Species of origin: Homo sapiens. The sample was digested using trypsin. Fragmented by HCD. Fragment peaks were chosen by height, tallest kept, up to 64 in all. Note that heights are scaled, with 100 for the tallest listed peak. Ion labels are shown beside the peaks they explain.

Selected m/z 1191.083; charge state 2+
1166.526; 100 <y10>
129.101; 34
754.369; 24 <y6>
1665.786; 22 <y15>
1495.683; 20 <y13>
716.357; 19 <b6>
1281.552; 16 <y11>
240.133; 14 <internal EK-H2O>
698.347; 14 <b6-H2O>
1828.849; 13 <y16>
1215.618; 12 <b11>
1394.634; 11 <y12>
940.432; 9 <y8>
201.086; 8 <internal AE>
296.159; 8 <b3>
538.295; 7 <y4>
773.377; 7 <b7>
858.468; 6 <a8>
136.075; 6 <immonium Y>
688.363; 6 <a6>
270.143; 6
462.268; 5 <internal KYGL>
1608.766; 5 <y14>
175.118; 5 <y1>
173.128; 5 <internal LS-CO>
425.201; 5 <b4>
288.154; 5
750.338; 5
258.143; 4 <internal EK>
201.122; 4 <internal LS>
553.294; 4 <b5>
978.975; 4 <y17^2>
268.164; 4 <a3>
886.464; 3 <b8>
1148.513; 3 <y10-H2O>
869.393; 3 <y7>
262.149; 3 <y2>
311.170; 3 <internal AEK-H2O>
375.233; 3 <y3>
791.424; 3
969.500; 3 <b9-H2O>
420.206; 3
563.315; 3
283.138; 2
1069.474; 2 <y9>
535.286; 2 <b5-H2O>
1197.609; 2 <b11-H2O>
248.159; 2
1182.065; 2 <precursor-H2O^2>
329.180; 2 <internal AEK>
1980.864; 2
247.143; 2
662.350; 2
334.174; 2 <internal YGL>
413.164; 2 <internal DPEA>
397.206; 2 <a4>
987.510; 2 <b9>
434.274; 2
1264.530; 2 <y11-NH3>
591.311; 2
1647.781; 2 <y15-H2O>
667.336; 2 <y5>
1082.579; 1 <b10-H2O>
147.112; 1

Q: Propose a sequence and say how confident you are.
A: (-17.03)-QLAEKYGLTLDPEADSEYLSR - 0.99

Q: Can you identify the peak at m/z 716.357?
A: The signal at m/z 716.357 corresponds to b6, namely the first 6 residues (QLAEKY), charge 1+.

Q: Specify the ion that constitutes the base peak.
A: That's y10 at m/z 1166.526, in other words the last 10 residues (PEADSEYLSR), charge 1+.

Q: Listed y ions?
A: y1, y2, y3, y4, y5, y6, y7, y8, y9, y10, y11, y12, y13, y14, y15, y16 and y17.

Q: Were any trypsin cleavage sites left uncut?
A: Missed cleavage count: 1; located after K5.